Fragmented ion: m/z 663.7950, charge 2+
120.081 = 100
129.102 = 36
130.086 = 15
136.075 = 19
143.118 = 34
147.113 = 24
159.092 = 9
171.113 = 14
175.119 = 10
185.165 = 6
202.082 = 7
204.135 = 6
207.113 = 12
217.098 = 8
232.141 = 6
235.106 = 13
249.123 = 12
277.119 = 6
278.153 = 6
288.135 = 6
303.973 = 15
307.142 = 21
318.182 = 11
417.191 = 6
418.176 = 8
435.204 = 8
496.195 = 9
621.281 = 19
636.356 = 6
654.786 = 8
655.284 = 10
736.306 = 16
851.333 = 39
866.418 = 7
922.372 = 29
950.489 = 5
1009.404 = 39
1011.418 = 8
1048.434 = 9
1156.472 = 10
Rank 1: GLFSAN(+0.98)DWQC(+57.02)K
Confidence in the match: near certain
Modified residues: deamidation on N6 and carbamidomethylation on C10 | Molecular formula: C58H83N15O19S | Monoisotopic mass: 1325.5710 Da | Error: +3.3 ppm | Explained intensity: 79% | Observed mass: 1325.575 Da
Identified fragments:
120.081 = 100 [immonium F]
129.102 = 36 [y1-H2O]
130.086 = 15 [y1-NH3]
136.075 = 19 [unassigned]
143.118 = 34 [a2]
147.113 = 24 [y1]
159.092 = 9 [immonium W]
171.113 = 14 [b2]
175.119 = 10 [unassigned]
185.165 = 6 [unassigned]
202.082 = 7 [unassigned]
204.135 = 6 [unassigned]
207.113 = 12 [int. FS-CO]
217.098 = 8 [int. FS-H2O]
232.141 = 6 [unassigned]
235.106 = 13 [int. FS]
249.123 = 12 [unassigned]
277.119 = 6 [unassigned]
278.153 = 6 [unassigned]
288.135 = 6 [unassigned]
303.973 = 15 [unassigned]
307.142 = 21 [y2]
318.182 = 11 [b3]
417.191 = 6 [y3-H2O]
418.176 = 8 [y3-NH3]
435.204 = 8 [y3]
496.195 = 9 [y8-H2O++]
621.281 = 19 [y4]
636.356 = 6 [unassigned]
654.786 = 8 [p-H2O++]
655.284 = 10 [p-NH3++]
736.306 = 16 [y5]
851.333 = 39 [y6]
866.418 = 7 [unassigned]
922.372 = 29 [y7]
950.489 = 5 [unassigned]
1009.404 = 39 [y8]
1011.418 = 8 [unassigned]
1048.434 = 9 [unassigned]
1156.472 = 10 [y9]

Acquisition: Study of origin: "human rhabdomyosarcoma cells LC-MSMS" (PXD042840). The sample was obtained from Homo sapiens. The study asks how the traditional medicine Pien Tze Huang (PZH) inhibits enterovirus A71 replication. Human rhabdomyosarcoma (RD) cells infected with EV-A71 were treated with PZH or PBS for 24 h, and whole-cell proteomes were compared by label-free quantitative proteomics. Conditions of this sample: run type: blank. Enzyme: trypsin. Mass spectrometer Q Exactive HF, fragmentation HCD.